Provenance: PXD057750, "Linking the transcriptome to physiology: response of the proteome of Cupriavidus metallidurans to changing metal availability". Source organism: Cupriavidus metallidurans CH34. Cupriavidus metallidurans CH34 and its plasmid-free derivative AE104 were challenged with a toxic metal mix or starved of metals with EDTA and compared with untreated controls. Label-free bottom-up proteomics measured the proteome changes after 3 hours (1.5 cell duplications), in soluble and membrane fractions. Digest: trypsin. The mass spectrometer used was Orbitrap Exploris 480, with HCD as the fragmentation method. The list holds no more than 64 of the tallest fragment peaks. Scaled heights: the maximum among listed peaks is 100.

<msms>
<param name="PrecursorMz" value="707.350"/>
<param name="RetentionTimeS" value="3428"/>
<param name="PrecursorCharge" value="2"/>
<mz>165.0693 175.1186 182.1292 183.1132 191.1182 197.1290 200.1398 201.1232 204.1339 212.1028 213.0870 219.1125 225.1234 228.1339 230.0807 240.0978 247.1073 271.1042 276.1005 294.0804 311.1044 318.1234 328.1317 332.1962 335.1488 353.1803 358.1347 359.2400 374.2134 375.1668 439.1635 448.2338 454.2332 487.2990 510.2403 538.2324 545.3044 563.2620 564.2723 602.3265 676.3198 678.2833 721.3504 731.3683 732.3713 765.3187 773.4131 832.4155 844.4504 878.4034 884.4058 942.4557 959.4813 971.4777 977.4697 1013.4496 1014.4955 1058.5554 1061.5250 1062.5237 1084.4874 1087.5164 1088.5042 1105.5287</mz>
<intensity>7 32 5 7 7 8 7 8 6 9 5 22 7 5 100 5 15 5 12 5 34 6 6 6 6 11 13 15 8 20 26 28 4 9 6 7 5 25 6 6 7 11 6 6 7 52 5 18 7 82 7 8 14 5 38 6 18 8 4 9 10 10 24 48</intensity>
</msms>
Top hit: [-17.0265]-QLQTQTEDLQAR, 90%
Mods: cyclisation to pyroglutamate on the N-terminus | Calculated mass: 1412.6896 Da | Bonds covered: 9 of 11 | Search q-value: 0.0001 | From protein: Serine--tRNA ligase (serS, Q1LQJ5) | Species: Cupriavidus metallidurans | Stretches of unproven order: Q1-L2, Q10-A11
Peak identities: 175.1186 [y1+], 374.2134 [y3+], 487.2990 [y4+], 602.3265 [y5+], 731.3683 [y6+], 832.4155 [y7+], 1061.5250 [y9+], 225.1234 [b2+], 353.1803 [b3+], 454.2332 [b4+], 942.4557 [y8-H2O+], 564.2723 [b5-H2O+], 197.1290 [a2+]
Further peaks fit a co-eluting peptide: YM[+15.9949]QVLSDDLC[+57.0215]R, charge 2, m/z 708.32; its peaks: 311.1044 [b2+], 335.1488 [y2+], 439.1635 [b3+], 448.2338 [y3+], 538.2324 [b4+], 563.2620 [y4+], 678.2833 [y5+], 765.3187 [y6+], 878.4034 [y7+], 977.4697 [y8+], 1105.5287 [y9+]